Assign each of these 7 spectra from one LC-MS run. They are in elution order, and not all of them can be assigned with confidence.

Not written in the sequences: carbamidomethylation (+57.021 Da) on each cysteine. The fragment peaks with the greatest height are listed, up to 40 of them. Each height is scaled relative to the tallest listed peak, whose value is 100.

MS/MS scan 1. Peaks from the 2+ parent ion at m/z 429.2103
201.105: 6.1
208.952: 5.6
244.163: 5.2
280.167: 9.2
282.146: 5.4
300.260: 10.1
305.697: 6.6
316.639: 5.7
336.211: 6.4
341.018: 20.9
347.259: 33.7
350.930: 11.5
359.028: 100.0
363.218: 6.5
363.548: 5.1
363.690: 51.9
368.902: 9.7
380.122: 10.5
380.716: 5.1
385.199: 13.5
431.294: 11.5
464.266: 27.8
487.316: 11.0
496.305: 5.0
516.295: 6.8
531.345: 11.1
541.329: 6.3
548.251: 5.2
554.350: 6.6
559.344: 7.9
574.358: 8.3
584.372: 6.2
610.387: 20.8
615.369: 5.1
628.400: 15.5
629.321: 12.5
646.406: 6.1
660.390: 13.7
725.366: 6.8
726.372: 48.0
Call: MPTT[Phospho]PVK[Label:2H(4)]
Conf.: favoured
Also possible: MPT[Phospho]TPVK[Label:2H(4)] (outside chance)
These differ only in where the modification sits.
Interpreted peaks for the leading candidate:
201.105: 6.1 a2
208.952: 5.6 unassigned
244.163: 5.2 unassigned
280.167: 9.2 unassigned
282.146: 5.4 unassigned
300.260: 10.1 unassigned
305.697: 6.6 unassigned
316.639: 5.7 unassigned
336.211: 6.4 unassigned
341.018: 20.9 unassigned
347.259: 33.7 y3
350.930: 11.5 unassigned
359.028: 100.0 unassigned
363.218: 6.5 unassigned
363.548: 5.1 unassigned
363.690: 51.9 y6^2
368.902: 9.7 unassigned
380.122: 10.5 PTT[Phospho] internal
380.716: 5.1 unassigned
385.199: 13.5 unassigned
431.294: 11.5 unassigned
464.266: 27.8 unassigned
487.316: 11.0 unassigned
496.305: 5.0 unassigned
516.295: 6.8 unassigned
531.345: 11.1 y5-H3PO4
541.329: 6.3 unassigned
548.251: 5.2 unassigned
554.350: 6.6 unassigned
559.344: 7.9 unassigned
574.358: 8.3 unassigned
584.372: 6.2 unassigned
610.387: 20.8 unassigned
615.369: 5.1 unassigned
628.400: 15.5 y6-H3PO4
629.321: 12.5 y5
646.406: 6.1 unassigned
660.390: 13.7 unassigned
725.366: 6.8 unassigned
726.372: 48.0 y6

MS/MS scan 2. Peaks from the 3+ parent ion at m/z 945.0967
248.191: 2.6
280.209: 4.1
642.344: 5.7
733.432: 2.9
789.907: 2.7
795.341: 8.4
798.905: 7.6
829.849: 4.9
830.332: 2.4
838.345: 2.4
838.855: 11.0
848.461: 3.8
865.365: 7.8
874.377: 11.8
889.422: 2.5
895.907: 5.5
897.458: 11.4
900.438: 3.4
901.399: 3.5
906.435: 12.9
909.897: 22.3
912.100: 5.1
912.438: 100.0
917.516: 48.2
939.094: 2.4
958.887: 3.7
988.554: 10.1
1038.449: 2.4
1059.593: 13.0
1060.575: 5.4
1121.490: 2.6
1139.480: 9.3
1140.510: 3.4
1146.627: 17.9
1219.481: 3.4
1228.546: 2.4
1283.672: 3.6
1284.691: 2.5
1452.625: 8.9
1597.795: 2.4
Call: SR[Label:13C(6)]DESASETST[Phospho]PSEHSAAPSPQVEVR[Label:13C(6)]
Conf.: uncertain
Also possible: S[Phospho]R[Label:13C(6)]DESASETSTPSEHSAAPSPQVEVR[Label:13C(6)] (outside chance); SR[Label:13C(6)]DES[Phospho]ASETSTPSEHSAAPSPQVEVR[Label:13C(6)] (outside chance); SR[Label:13C(6)]DESAS[Phospho]ETSTPSEHSAAPSPQVEVR[Label:13C(6)] (outside chance)
These differ only in where the modification sits.
Interpreted peaks for the leading candidate:
248.191: 2.6 unassigned
280.209: 4.1 y2
642.344: 5.7 y12^2
733.432: 2.9 y6
789.907: 2.7 y15-H2O^2
795.341: 8.4 b15-H3PO4^2
798.905: 7.6 y15^2
829.849: 4.9 unassigned
830.332: 2.4 unassigned
838.345: 2.4 unassigned
838.855: 11.0 b16-H3PO4^2
848.461: 3.8 unassigned
865.365: 7.8 unassigned
874.377: 11.8 b17-H3PO4^2
889.422: 2.5 y16^2
895.907: 5.5 unassigned
897.458: 11.4 unassigned
900.438: 3.4 unassigned
901.399: 3.5 unassigned
906.435: 12.9 unassigned
909.897: 22.3 b18-H3PO4^2
912.100: 5.1 unassigned
912.438: 100.0 precursor-H3PO4^3
917.516: 48.2 y8
939.094: 2.4 precursor-H2O^3
958.887: 3.7 b18^2
988.554: 10.1 y9
1038.449: 2.4 b10-H2O
1059.593: 13.0 y10
1060.575: 5.4 unassigned
1121.490: 2.6 unassigned
1139.480: 9.3 unassigned
1140.510: 3.4 unassigned
1146.627: 17.9 y11
1219.481: 3.4 unassigned
1228.546: 2.4 b24-H3PO4^2
1283.672: 3.6 unassigned
1284.691: 2.5 unassigned
1452.625: 8.9 b14-H3PO4
1597.795: 2.4 unassigned

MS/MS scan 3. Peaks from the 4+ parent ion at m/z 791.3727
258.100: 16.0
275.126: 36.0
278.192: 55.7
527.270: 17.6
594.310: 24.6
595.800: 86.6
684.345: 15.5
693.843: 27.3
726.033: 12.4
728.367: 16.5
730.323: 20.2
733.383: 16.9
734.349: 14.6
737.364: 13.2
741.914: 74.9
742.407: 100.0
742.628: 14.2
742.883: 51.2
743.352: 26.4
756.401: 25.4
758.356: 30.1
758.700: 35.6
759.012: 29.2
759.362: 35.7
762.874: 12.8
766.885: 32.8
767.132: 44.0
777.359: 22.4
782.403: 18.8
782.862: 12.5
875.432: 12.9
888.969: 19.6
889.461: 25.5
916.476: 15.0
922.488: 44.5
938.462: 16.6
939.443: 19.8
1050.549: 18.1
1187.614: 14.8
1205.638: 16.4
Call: HHDTHFGR[Label:13C(6)]LT[Phospho]PVS[Phospho]PVQHQGATVNNTNK[Label:2H(4)]
Conf.: favoured
Also possible: HHDT[Phospho]HFGR[Label:13C(6)]LTPVS[Phospho]PVQHQGATVNNTNK[Label:2H(4)] (outside chance)
These differ only in where the modification sits.
Interpreted peaks for the leading candidate:
258.100: 16.0 unassigned
275.126: 36.0 b2
278.192: 55.7 unassigned
527.270: 17.6 unassigned
594.310: 24.6 y5
595.800: 86.6 b10-H3PO4^2
684.345: 15.5 unassigned
693.843: 27.3 unassigned
726.033: 12.4 unassigned
728.367: 16.5 unassigned
730.323: 20.2 unassigned
733.383: 16.9 unassigned
734.349: 14.6 b12-NH3^2
737.364: 13.2 unassigned
741.914: 74.9 unassigned
742.407: 100.0 unassigned
742.628: 14.2 unassigned
742.883: 51.2 unassigned
743.352: 26.4 unassigned
756.401: 25.4 y14^2
758.356: 30.1 unassigned
758.700: 35.6 unassigned
759.012: 29.2 unassigned
759.362: 35.7 unassigned
762.874: 12.8 unassigned
766.885: 32.8 precursor-H3PO4^4
767.132: 44.0 precursor-H3PO4^4 13C
777.359: 22.4 b13-H3PO4^2
782.403: 18.8 unassigned
782.862: 12.5 unassigned
875.432: 12.9 b15-H3PO4^2
888.969: 19.6 y17-H3PO4^2
889.461: 25.5 unassigned
916.476: 15.0 unassigned
922.488: 44.5 y9
938.462: 16.6 unassigned
939.443: 19.8 b16-H3PO4^2
1050.549: 18.1 y10
1187.614: 14.8 y11
1205.638: 16.4 unassigned

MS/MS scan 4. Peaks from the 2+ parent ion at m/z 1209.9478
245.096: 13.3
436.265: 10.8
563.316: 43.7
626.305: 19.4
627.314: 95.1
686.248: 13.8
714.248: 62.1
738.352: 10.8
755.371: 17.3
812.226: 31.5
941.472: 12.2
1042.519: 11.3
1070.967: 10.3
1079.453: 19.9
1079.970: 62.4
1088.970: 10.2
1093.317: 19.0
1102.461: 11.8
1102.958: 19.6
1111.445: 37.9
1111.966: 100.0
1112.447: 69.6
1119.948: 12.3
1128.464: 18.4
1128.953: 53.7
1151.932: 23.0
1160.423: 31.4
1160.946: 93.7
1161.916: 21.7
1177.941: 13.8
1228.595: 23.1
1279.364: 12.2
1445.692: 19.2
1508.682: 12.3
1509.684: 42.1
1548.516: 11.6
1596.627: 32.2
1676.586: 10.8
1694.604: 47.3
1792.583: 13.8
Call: YGGDS[Phospho]DHPS[Phospho]DGETSVQPM[Oxidation]MTK[Label:2H(4)]
Conf.: probable
Also possible: n/a
Mods: phosphorylation on S5, phosphorylation on S9, oxidation on M18 and a SILAC label on K21
Molecular formula: C91H137[2H]4N25O44P2S2
Interpreted peaks:
245.096: 13.3 PM[Oxidation] internal
436.265: 10.8 unassigned
563.316: 43.7 y5-CH4SO
626.305: 19.4 unassigned
627.314: 95.1 y5
686.248: 13.8 unassigned
714.248: 62.1 b7-H3PO4
738.352: 10.8 y6-NH3
755.371: 17.3 y6
812.226: 31.5 b7
941.472: 12.2 y8
1042.519: 11.3 y9
1070.967: 10.3 unassigned
1079.453: 19.9 unassigned
1079.970: 62.4 unassigned
1088.970: 10.2 unassigned
1093.317: 19.0 b10-H3PO4
1102.461: 11.8 unassigned
1102.958: 19.6 unassigned
1111.445: 37.9 unassigned
1111.966: 100.0 unassigned
1112.447: 69.6 unassigned
1119.948: 12.3 unassigned
1128.464: 18.4 unassigned
1128.953: 53.7 unassigned
1151.932: 23.0 unassigned
1160.423: 31.4 unassigned
1160.946: 93.7 precursor-H3PO4^2
1161.916: 21.7 unassigned
1177.941: 13.8 precursor-CH4SO^2
1228.595: 23.1 y11
1279.364: 12.2 unassigned
1445.692: 19.2 unassigned
1508.682: 12.3 unassigned
1509.684: 42.1 y14-H3PO4
1548.516: 11.6 unassigned
1596.627: 32.2 unassigned
1676.586: 10.8 unassigned
1694.604: 47.3 b16-H3PO4
1792.583: 13.8 b16

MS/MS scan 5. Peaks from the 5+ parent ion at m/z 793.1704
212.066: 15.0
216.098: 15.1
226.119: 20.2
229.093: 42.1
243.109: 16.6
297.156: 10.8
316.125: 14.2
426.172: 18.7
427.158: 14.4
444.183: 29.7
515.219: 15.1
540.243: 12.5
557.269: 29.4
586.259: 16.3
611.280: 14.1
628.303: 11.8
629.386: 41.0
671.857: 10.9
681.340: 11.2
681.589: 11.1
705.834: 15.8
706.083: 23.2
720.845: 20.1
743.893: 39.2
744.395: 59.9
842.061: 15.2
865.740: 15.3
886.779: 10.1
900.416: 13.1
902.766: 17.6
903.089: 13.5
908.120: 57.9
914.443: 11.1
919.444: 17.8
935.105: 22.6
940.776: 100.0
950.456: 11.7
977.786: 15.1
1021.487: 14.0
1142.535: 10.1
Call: NNSQIASGQNQPQAAAGSHQLSM[Oxidation]GQPHNAAGPS[Phospho]PHTLR[Label:13C(6)]
Conf.: probable
Also possible: n/a
Mods: oxidation on M23, phosphorylation on S33 and a heavy SILAC label on R38
Molecular formula: C152[13C]6H252N57O59PS
Interpreted peaks:
212.066: 15.0 b2-NH3
216.098: 15.1 SQ internal
226.119: 20.2 QP internal
229.093: 42.1 b2
243.109: 16.6 QN internal
297.156: 10.8 PQA internal
316.125: 14.2 b3
426.172: 18.7 b4-H2O
427.158: 14.4 b4-NH3
444.183: 29.7 b4
515.219: 15.1 unassigned
540.243: 12.5 b5-NH3
557.269: 29.4 b5
586.259: 16.3 unassigned
611.280: 14.1 b6-NH3
628.303: 11.8 b6
629.386: 41.0 y5
671.857: 10.9 y13-H3PO4^2
681.340: 11.2 unassigned
681.589: 11.1 unassigned
705.834: 15.8 unassigned
706.083: 23.2 unassigned
720.845: 20.1 y13^2
743.893: 39.2 unassigned
744.395: 59.9 unassigned
842.061: 15.2 y24^3
865.740: 15.3 y25^3
886.779: 10.1 unassigned
900.416: 13.1 b9
902.766: 17.6 unassigned
903.089: 13.5 unassigned
908.120: 57.9 unassigned
914.443: 11.1 unassigned
919.444: 17.8 unassigned
935.105: 22.6 unassigned
940.776: 100.0 y27^3
950.456: 11.7 y8
977.786: 15.1 unassigned
1021.487: 14.0 y9
1142.535: 10.1 unassigned

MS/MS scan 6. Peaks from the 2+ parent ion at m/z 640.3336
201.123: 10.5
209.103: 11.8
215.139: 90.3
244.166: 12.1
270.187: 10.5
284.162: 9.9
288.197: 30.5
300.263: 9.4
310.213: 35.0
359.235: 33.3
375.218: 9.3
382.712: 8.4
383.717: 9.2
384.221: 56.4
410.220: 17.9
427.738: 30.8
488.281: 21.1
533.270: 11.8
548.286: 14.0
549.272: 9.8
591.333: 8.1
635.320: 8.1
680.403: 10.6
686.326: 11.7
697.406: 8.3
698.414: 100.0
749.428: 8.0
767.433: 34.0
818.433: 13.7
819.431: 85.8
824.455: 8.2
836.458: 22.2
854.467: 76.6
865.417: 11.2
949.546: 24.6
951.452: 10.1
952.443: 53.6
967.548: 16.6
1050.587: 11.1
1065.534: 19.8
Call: LTISS[Phospho]PLEAHK[Label:2H(4)]
Conf.: secure
Also possible: n/a
Mods: phosphorylation on S5 and a SILAC label on K11
Molecular formula: C53H87[2H]4N14O20P
Interpreted peaks:
201.123: 10.5 IS internal
209.103: 11.8 AH internal
215.139: 90.3 b2
244.166: 12.1 unassigned
270.187: 10.5 y2-H2O
284.162: 9.9 unassigned
288.197: 30.5 y2
300.263: 9.4 unassigned
310.213: 35.0 b3-H2O
359.235: 33.3 y3
375.218: 9.3 unassigned
382.712: 8.4 unassigned
383.717: 9.2 unassigned
384.221: 56.4 y7-H3PO4^2
410.220: 17.9 unassigned
427.738: 30.8 y8-H3PO4^2
488.281: 21.1 y4
533.270: 11.8 y9^2
548.286: 14.0 PLEAH internal
549.272: 9.8 unassigned
591.333: 8.1 unassigned
635.320: 8.1 unassigned
680.403: 10.6 y6-H2O
686.326: 11.7 unassigned
697.406: 8.3 unassigned
698.414: 100.0 y6
749.428: 8.0 unassigned
767.433: 34.0 y7-H3PO4
818.433: 13.7 unassigned
819.431: 85.8 unassigned
824.455: 8.2 unassigned
836.458: 22.2 unassigned
854.467: 76.6 y8-H3PO4
865.417: 11.2 y7
949.546: 24.6 unassigned
951.452: 10.1 unassigned
952.443: 53.6 y8
967.548: 16.6 y9-H3PO4
1050.587: 11.1 unassigned
1065.534: 19.8 y9

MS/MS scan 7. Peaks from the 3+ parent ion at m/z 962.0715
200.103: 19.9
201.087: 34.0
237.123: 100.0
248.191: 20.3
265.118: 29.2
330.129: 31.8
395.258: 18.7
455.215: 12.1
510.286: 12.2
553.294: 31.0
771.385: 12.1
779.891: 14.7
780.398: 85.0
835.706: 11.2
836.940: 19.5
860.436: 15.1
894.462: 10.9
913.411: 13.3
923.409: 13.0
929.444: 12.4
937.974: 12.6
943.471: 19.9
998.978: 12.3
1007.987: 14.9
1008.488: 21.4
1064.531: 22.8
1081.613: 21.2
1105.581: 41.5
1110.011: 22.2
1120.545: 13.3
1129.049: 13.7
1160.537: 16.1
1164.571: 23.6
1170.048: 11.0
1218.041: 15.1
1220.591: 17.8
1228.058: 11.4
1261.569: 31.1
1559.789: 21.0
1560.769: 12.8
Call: TYSDTDS[Phospho]CSDIPLEDPDR[Label:13C(6)]PVHCSK[Label:2H(4)]
Conf.: favoured
Also possible: TYSDTDSCS[Phospho]DIPLEDPDR[Label:13C(6)]PVHCSK[Label:2H(4)] (outside chance); TYSDT[Phospho]DSCSDIPLEDPDR[Label:13C(6)]PVHCSK[Label:2H(4)] (outside chance)
These differ only in where the modification sits.
Interpreted peaks for the leading candidate:
200.103: 19.9 unassigned
201.087: 34.0 unassigned
237.123: 100.0 a2
248.191: 20.3 unassigned
265.118: 29.2 b2
330.129: 31.8 unassigned
395.258: 18.7 unassigned
455.215: 12.1 PLED internal
510.286: 12.2 unassigned
553.294: 31.0 y9^2
771.385: 12.1 y13-H2O^2
779.891: 14.7 unassigned
780.398: 85.0 y13^2
835.706: 11.2 unassigned
836.940: 19.5 y14^2
860.436: 15.1 unassigned
894.462: 10.9 unassigned
913.411: 13.3 unassigned
923.409: 13.0 unassigned
929.444: 12.4 unassigned
937.974: 12.6 y16^2
943.471: 19.9 unassigned
998.978: 12.3 unassigned
1007.987: 14.9 unassigned
1008.488: 21.4 unassigned
1064.531: 22.8 unassigned
1081.613: 21.2 unassigned
1105.581: 41.5 y9
1110.011: 22.2 y19-H3PO4^2
1120.545: 13.3 unassigned
1129.049: 13.7 unassigned
1160.537: 16.1 y20-H3PO4^2
1164.571: 23.6 unassigned
1170.048: 11.0 unassigned
1218.041: 15.1 y21-H3PO4^2
1220.591: 17.8 unassigned
1228.058: 11.4 unassigned
1261.569: 31.1 y22-H3PO4^2
1559.789: 21.0 y13
1560.769: 12.8 unassigned

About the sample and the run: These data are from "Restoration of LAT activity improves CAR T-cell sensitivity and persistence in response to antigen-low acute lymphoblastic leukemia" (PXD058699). This one is from Homo sapiens. The proteins were cleaved with trypsin. Spectra were recorded on Q Exactive HF-X using HCD fragmentation.